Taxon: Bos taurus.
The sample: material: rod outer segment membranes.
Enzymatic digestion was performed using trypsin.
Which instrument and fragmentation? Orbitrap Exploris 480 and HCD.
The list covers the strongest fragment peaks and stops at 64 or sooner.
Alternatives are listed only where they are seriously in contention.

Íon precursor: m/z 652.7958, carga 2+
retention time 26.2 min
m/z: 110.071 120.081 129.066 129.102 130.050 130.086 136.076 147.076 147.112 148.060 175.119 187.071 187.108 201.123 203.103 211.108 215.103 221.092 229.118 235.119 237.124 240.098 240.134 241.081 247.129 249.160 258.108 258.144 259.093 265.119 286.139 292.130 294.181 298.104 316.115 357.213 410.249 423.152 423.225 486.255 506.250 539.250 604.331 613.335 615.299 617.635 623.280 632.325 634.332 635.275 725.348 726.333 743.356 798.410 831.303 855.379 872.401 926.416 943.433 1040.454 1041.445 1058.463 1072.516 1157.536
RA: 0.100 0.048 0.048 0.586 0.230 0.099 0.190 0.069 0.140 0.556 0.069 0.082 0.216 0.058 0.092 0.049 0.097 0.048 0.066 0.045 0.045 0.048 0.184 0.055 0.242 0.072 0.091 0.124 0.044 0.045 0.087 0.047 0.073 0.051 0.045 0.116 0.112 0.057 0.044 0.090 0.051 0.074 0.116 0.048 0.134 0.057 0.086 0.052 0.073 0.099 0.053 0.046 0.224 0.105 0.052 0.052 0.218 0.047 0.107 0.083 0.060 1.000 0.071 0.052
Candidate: KVEEEQEADVE
Probability: 98%
Could also be: none found
Modified residues: none
Formula: C53H85N13O25
Monoisotopic mass: 1303.5780 Da
Mass error: -0.7 ppm
Intensity explained: 56%
Protein: Thioredoxin-related transmembrane protein 1 (TMX1, Q0Z7W6)
Organism: Bos taurus
Neutral mass: 1303.577 Da
Termini: one end was not made by the enzyme
Ions assigned:
130.050,y1-H2O
148.060,y1
187.071,int. AD
187.108,int. DV-CO
215.103,int. DV
229.118,y2-H2O
240.098,int. EQ-H2O
241.081,int. EE-H2O
247.129,y2
258.108,int. EQ
259.093,int. EE
286.139,int. ADV
298.104,int. EAD-H2O
316.115,int. EAD
357.213,b3
486.255,b4
615.299,b5
725.348,b6-H2O
726.333,b6-NH3
743.356,b6
855.379,b7-NH3
872.401,b7
926.416,b8-NH3
943.433,b8
1040.454,b9-H2O
1041.445,b9-NH3
1058.463,b9
1157.536,b10